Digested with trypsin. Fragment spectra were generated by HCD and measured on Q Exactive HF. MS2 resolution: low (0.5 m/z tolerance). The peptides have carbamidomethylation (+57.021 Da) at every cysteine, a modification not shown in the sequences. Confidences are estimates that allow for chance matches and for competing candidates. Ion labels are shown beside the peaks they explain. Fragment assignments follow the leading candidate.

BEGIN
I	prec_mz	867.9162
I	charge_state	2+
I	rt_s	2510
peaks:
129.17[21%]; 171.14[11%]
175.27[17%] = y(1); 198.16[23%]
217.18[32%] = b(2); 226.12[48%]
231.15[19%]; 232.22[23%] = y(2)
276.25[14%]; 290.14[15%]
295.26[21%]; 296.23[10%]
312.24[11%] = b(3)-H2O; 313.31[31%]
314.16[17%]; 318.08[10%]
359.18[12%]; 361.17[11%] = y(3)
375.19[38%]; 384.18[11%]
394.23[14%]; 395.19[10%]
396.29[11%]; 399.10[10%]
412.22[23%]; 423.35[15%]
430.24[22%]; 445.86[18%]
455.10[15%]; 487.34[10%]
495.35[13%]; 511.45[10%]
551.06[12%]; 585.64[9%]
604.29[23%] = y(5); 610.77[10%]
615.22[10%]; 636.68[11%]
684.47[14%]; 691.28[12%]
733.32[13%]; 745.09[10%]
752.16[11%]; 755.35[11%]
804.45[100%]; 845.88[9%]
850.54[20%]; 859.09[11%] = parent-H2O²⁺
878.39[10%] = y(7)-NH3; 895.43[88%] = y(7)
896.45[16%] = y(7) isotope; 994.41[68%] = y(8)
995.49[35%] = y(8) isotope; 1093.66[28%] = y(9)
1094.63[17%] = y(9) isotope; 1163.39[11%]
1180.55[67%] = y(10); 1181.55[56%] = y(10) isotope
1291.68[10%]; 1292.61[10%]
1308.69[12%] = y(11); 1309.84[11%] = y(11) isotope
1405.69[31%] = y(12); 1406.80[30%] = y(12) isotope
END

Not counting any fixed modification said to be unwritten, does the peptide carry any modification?
The answer is no.

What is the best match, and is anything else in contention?
TDLPQSVVYQNEEGR (99%)

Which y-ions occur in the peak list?
y1, y2, y3, y5, y7, y8, y9, y10, y11 and y12.

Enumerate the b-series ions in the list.
b2.